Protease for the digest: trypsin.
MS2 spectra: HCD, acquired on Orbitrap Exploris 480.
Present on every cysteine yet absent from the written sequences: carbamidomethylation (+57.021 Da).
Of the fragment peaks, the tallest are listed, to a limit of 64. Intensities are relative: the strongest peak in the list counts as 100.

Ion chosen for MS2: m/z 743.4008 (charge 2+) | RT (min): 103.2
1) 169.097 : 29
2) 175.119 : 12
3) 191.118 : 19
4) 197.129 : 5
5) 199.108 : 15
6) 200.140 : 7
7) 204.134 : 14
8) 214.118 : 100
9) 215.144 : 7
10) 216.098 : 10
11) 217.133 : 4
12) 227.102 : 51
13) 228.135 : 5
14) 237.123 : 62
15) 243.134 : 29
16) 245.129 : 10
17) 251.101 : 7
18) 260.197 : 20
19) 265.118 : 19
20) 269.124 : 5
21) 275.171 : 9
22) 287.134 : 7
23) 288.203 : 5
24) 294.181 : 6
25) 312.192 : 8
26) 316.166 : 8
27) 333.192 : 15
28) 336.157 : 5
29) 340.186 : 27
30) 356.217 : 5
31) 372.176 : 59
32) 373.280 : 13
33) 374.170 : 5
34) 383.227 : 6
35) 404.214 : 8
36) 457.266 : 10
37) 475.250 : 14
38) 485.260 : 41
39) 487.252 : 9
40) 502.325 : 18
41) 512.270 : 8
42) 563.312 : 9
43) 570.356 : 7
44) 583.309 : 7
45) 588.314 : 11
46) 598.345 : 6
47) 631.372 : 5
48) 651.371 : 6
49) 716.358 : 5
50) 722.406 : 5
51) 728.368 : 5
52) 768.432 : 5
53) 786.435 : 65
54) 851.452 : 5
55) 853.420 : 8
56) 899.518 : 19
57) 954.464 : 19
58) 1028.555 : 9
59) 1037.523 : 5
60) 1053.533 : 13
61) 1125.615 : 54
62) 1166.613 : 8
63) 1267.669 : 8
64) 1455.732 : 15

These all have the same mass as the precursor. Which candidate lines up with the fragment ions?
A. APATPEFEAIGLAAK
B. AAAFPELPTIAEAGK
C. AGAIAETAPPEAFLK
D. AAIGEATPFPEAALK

Answer: B
Ion types: b and y; matched: 1 for A, 10 for B, 1 for C and 1 for D.

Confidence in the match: 0.99
Matched peaks:
  204.134 y2
  214.118 b3
  275.171 y3
  294.181 internal LPT-H2O
  312.192 internal LPT
  316.166 internal AFP
  340.186 internal PEL
  374.170 internal FPE
  383.227 internal PTIA
  404.214 y4
  475.250 y5
  487.252 internal FPEL
  512.270 internal PTIAE
  563.312 y11^2
  583.309 internal PTIAEA
  651.371 internal PELPTI
  786.435 y8
  899.518 y9
  1028.555 y10
  1125.615 y11